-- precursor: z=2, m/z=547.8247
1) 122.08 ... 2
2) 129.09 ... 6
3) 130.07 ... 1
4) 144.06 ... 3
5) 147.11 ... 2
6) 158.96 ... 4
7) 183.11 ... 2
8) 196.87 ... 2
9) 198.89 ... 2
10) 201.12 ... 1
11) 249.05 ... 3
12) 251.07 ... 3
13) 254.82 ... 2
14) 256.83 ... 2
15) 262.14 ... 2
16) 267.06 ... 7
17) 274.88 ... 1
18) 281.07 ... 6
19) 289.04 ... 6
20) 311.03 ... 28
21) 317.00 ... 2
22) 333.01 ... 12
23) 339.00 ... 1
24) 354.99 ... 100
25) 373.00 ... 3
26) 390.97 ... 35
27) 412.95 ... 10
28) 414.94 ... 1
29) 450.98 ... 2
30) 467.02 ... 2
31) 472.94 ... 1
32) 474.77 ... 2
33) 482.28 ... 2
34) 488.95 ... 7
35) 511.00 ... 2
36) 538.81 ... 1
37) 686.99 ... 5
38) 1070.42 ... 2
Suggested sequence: LRQHGKLDK - probable
Calculated monoisotopic mass: 1093.6356 Da
Organism: Paramecium tetraurelia
Observed mass: 1093.635 Da
Order not fixed by the main ion series: L1-L7
Interpreted peaks:
* 147.11 = y1 +K
* 262.14 = y2 +D
* 474.77 = b8++
* 482.28 = y8-H2O++
* 538.81 = p-H2O++

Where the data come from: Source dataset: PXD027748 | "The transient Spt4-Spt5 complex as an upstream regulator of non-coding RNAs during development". The sample was prepared from Paramecium tetraurelia. The study examines the role of the Spt4-Spt5 elongation complex in germline non-coding transcription during meiosis in Paramecium tetraurelia. Cells expressing 3xFLAG-tagged Spt4mB or Spt5m, and control cells, were harvested at the start of the sexual cycle, and anti-FLAG pull-downs were analysed by mass spectrometry to identify interacting proteins. Sample details: material: whole-cell extract; time: beginning of sexual cycle (meiosis); medium: WGP medium, then starved; extract: anti-FLAG immunoprecipitate. Digestion protease: trypsin. Note that the instrument was Q Exactive.